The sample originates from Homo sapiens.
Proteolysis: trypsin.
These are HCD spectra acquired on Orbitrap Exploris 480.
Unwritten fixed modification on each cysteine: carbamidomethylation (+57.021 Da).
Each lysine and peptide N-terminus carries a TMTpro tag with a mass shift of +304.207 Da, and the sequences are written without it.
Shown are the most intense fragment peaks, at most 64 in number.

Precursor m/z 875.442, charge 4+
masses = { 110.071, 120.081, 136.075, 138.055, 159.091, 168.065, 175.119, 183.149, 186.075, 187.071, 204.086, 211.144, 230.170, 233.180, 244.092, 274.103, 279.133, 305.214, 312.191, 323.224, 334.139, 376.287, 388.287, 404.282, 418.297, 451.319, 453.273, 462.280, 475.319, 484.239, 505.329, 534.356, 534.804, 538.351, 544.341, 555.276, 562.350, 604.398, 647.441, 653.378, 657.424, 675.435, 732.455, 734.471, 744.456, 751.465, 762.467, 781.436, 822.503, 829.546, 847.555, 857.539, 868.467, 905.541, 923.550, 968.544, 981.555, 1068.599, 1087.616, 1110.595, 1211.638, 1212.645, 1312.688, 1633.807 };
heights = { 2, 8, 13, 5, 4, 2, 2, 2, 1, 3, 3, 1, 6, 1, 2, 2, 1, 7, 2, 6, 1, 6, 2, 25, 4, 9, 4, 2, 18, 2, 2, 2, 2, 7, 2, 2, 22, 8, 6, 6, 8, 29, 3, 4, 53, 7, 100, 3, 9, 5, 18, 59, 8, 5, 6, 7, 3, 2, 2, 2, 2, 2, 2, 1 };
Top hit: ISVFATYSSGEGEPLTGDATTELSQDSK (99%)
PTMs: only the fixed ones
Molecular formula: C139[13C]14H242N32[15N]4O56
Intensity explained: 21%
Cleavages seen: 15 of 27
Organism: Homo sapiens
Precursor neutral mass: 3497.739 Da
Stretches of unproven order: Y7-A19
What each peak is: 120.081 -> imm(F), 136.075 -> imm(Y), 305.214 -> intact tag, 418.297 -> b1, 451.319 -> y1, 505.329 -> b2, 538.351 -> y2, 604.398 -> b3, 653.378 -> y3, 751.465 -> b4, 781.436 -> y4, 822.503 -> b5, 868.467 -> y5, 905.541 -> b6-18, 923.550 -> b6, 981.555 -> y6, 1068.599 -> b7-18, 1110.595 -> y7, 1211.638 -> y8, 1212.645 -> y8 isotope, 1312.688 -> y9